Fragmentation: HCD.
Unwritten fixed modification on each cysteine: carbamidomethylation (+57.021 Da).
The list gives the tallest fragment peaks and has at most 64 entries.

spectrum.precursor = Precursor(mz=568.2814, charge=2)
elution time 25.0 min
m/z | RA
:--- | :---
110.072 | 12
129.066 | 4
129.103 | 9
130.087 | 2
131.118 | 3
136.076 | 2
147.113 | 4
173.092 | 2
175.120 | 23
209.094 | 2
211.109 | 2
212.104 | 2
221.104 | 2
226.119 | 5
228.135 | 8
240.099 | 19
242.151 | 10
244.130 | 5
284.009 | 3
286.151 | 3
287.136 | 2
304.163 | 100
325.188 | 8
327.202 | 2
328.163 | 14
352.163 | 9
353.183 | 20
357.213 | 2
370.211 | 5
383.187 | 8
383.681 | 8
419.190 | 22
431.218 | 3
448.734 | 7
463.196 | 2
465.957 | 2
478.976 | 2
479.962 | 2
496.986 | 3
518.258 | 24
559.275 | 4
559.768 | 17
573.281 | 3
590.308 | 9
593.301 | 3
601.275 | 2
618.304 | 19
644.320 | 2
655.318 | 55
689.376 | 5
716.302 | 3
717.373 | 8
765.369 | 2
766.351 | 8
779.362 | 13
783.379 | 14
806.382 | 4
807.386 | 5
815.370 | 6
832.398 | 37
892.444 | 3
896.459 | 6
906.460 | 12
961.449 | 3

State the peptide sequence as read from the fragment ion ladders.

The precursor ion at m/z 568.2814 carries charge 2+, so its neutral mass is 1134.548 Da.

y ions: C-terminus first, starting mass water plus a proton (19.018):
y1 175.120: +156.102 = R
y2 304.163: +129.043 = E
y3 419.190: +115.027 = D
y4 518.258: +99.068 = V
y5 655.318: +137.060 = H
y6 783.379: +128.061 = Q
y7 896.459: +113.080 = L/I
Spacing between the final y ion and MH+: 239.10 = an unread stretch

b-ion ladder, read starting at the N-terminus, from a single proton (1.007):
b(n) 240.099: +239.092 = an unread stretch
b(n) 353.183: +113.084 = L/I
b(n) 618.304: +265.121 = a gap (could be H + Q, in either order)
b(n) 717.373: +99.069 = V
b(n) 832.398: +115.025 = D
b(n) 961.449: +129.051 = E
Last b ion to MH+ minus water: 156.10 = R

Reading, N- to C-terminus: [239.092 Da]LQHVDER (unresolved stretches are given as masses). Read L as L or I.

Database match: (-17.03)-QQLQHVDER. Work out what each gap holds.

(-17.03)-QQ weighs 239.091, for the gap of 239.092.
The whole peptide comes to 1134.542 Da, against 1134.548 measured.

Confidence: secure
Assigned peaks: {"y1": 175.12, "y2": 304.16, "y3": 419.19, "y4": 518.26, "y5": 655.32, "y5^2": 328.16, "y6": 783.38, "y7": 896.46, "y7^2": 448.73, "b2": 240.10, "b3": 353.18, "b5": 618.30, "b6": 717.37, "b7": 832.40, "b8": 961.45, "y2-H2O": 286.15, "y2-NH3": 287.14, "y6-H2O": 765.37, "y6-NH3": 766.35, "y6-H2O^2": 383.19, "y6-NH3^2": 383.68, "b5-NH3": 601.28, "b7-NH3": 815.37, "a2": 212.10, "a3": 325.19, "a5": 590.31, "a6": 689.38, "p-H2O^2": 559.28, "p-NH3^2": 559.77, "internal-QL": 242.15, "internal-HVD": 352.16, "internal-QLQ": 370.21, "immonium H": 110.07}